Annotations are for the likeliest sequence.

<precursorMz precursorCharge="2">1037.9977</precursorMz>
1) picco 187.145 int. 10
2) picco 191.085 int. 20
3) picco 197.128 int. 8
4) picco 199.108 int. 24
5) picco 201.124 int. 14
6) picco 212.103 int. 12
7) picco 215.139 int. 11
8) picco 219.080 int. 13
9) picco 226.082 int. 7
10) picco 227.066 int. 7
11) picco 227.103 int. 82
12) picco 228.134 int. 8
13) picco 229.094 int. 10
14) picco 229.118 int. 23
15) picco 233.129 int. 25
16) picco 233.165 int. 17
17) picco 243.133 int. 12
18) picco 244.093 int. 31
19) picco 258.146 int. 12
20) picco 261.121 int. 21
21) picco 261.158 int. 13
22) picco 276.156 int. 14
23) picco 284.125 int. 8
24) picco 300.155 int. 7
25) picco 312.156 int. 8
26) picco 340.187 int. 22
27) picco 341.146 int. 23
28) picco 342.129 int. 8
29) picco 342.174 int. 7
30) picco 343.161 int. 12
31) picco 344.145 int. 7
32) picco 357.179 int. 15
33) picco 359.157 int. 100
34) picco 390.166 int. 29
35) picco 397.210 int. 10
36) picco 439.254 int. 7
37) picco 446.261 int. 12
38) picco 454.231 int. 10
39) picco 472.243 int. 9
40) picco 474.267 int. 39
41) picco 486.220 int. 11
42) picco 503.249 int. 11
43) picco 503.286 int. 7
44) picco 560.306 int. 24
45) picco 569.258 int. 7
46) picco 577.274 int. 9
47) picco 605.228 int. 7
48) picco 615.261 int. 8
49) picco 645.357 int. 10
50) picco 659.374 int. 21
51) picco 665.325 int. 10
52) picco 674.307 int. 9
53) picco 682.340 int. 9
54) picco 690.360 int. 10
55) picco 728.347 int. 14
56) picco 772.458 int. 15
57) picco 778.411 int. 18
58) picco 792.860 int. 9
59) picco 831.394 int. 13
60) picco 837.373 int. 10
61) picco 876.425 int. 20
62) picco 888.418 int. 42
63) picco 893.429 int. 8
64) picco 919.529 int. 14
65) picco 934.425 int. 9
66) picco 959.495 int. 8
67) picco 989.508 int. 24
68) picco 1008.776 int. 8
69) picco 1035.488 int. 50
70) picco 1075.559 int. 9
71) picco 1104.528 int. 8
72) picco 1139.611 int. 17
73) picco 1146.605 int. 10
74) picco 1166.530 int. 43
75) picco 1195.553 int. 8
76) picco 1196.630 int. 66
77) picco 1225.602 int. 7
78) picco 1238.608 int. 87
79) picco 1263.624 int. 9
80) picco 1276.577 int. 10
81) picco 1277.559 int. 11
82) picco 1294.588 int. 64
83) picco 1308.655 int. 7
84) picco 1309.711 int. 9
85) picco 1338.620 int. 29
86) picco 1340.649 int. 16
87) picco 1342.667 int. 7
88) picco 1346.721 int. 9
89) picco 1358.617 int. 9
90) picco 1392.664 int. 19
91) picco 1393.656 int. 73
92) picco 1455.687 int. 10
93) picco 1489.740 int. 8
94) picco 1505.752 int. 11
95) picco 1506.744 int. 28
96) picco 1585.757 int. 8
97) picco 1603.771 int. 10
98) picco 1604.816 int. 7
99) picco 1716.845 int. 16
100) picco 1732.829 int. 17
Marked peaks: 474.267 -> y4+; 831.394 -> y8+; 888.418 -> y9+; 1035.488 -> y10+; 1166.530 -> y11+; 1294.588 -> y12+; 1393.656 -> y13+; 1506.744 -> y14+; 1732.829 -> y16+; 229.118 -> b2+; 343.161 -> b3+; 569.258 -> b5+; 682.340 -> b6+; 1276.577 -> y12-H2O+; 1277.559 -> y12-NH3+; 201.124 -> a2+; 229.094 -> int. GGN; 244.093 -> int. ADG; 300.155 -> int. GLE; 340.187 -> int. PEI; 341.146 -> int. ENP; 357.179 -> int. ADGL; 439.254 -> int. PEIV; 454.231 -> int. NPEI
Peptide: VENPEIVQMFGGNADGLER
Assignment confidence: 0.99
Other possibilities: none in contention
Modified residues: none; Mass error: +0.9 ppm; Explained intensity: 33%; Cleavages seen: 10 of 18; Protein's organism: Saccharomyces cerevisiae; Neutral mass: 2073.981 Da

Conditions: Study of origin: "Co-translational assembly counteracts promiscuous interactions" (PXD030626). Taxon: Saccharomyces cerevisiae. Conditions of this sample: material: affinity pull-down eluate. Digestion enzyme: trypsin. Acquisition was done on Orbitrap Fusion Lumos. Fragment peaks have been charge-reduced to 1+ wherever their charge could be determined.